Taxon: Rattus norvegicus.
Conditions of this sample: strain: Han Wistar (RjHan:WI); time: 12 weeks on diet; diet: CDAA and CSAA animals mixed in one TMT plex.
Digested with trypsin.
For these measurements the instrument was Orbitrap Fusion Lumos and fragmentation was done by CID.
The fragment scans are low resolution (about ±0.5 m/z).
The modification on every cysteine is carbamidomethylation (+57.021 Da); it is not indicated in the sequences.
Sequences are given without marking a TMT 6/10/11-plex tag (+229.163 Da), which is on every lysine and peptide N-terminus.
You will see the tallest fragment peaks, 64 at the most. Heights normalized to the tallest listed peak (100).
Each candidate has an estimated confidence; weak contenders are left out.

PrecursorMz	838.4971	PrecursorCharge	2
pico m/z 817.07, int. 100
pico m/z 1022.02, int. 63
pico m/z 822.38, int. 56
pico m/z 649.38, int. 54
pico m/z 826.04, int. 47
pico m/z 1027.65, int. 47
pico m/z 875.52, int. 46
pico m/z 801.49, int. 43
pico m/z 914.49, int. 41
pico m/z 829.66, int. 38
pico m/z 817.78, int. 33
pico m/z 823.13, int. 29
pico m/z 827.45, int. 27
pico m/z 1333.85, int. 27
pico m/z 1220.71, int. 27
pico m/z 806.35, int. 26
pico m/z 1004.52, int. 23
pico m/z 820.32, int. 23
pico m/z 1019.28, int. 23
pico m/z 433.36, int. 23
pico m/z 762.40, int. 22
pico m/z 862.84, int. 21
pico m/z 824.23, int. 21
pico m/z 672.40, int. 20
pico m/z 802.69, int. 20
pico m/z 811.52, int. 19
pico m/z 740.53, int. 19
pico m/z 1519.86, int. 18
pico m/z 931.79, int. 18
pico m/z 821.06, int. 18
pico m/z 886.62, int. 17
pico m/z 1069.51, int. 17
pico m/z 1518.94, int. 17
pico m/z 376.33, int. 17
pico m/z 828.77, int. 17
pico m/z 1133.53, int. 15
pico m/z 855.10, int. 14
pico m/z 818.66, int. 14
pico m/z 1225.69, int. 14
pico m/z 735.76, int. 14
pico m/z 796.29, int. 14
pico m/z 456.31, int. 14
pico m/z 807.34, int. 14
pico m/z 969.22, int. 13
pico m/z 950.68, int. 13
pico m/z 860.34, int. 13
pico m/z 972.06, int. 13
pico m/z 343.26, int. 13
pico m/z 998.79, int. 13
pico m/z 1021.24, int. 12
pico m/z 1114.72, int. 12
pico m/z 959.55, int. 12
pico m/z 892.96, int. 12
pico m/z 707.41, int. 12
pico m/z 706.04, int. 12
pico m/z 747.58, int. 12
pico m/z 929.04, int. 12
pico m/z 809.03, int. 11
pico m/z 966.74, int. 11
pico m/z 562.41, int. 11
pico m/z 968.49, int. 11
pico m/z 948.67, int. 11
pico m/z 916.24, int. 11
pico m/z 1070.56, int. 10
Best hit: ILSEELISEGK 99%
PTMs: only the fixed ones
Molecular formula: C69[13C]8H132N14[15N]2O24
Calculated mass: 1674.9809 Da
Error: -0.8 ppm
Cleavages seen: 10 of 10
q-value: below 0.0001
Protein match: ADP-sugar pyrophosphatase (Nudt5, Q6AY63)
Location: 17-27
Taxon: Rattus norvegicus
Neutral mass: 1674.980 Da
Order not fixed by the main ion series: none
Matched peaks:
| m/z | ion |
|---|---|
| 343.26 | b1 |
| 376.33 | y1 |
| 433.36 | y2 |
| 456.31 | b2 |
| 562.41 | y3 |
| 649.38 | y4 |
| 672.40 | b4 |
| 762.40 | y5 |
| 801.49 | b5 |
| 802.69 | b5 M+1 |
| 829.66 | p-18^2 |
| 875.52 | y6 |
| 914.49 | b6 |
| 1004.52 | y7 |
| 1027.65 | b7 |
| 1114.72 | b8 |
| 1133.53 | y8 |
| 1220.71 | y9 |
| 1225.69 | b9-18 |
| 1333.85 | y10 |